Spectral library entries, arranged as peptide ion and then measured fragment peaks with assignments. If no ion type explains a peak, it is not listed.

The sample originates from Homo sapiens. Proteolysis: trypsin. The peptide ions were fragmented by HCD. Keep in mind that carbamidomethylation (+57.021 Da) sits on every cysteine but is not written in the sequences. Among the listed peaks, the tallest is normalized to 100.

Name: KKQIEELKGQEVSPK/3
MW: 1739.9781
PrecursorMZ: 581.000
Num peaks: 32
129.1022 100 b2++
147.1128 12 y1+
226.1546 17 y2-H2O+
242.1866 9 int. LK
244.1654 79 y2+
257.1974 16 b2+
259.0925 8 int. EE
315.1299 10 int. GQE
331.1975 33 y3+
372.1772 11 int. IEE
385.2573 7 b3+
430.2666 10 y4+
436.7455 10 y8++
493.2883 9 y9++
498.3411 9 b4+
559.3090 10 y5+
622.3287 9 y11++
627.3835 8 b5+
656.3683 10 b11++
687.3695 10 y6+
733.8952 14 y13-H2O++
734.3945 16 y13-NH3++
739.4032 6 b6-NH3+
742.9013 9 y13++
744.3879 80 y7+
749.4161 14 b13++
756.4258 11 b6+
806.9473 16 y14++
852.4910 6 b7-NH3+
869.5096 25 b7+
872.4830 21 y8+
985.5760 8 y9+
Chance of being right: 0.99